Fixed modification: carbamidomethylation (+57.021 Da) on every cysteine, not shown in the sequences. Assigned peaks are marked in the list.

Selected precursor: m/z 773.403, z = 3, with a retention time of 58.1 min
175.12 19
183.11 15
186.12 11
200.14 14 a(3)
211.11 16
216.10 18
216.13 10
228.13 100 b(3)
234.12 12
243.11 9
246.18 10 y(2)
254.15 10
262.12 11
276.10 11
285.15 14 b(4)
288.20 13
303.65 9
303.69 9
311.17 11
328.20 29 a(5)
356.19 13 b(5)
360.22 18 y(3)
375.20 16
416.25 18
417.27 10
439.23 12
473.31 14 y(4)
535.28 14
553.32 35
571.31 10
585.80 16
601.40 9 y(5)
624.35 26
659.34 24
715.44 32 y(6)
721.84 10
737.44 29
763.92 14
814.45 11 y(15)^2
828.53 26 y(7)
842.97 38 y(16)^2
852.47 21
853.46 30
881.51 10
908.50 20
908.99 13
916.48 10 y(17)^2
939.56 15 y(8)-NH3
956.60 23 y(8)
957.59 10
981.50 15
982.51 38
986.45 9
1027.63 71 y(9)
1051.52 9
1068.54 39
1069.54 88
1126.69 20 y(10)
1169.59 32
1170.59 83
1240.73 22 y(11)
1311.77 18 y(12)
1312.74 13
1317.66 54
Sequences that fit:
#1 GGLGAMM(ox)GTSQANVAQINKLNVK | tentative
#2 GGLGAM(ox)MGTSQANVAQINKLNVK | tentative
Protein: ABC transporter permease (IGS65_002785, A0AAX1K4W8)
Location: 440-462
Observed mass: 2317.187 Da

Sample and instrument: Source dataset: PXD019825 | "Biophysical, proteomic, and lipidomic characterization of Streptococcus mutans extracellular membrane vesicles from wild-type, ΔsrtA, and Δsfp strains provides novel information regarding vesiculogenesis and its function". Organism: Streptococcus mutans serotype C. Experimental condition: material: cytoplasmic membrane; medium: Terleckyj defined medium; genotype: wild type. Digest: trypsin. Instrument: Q Exactive HF.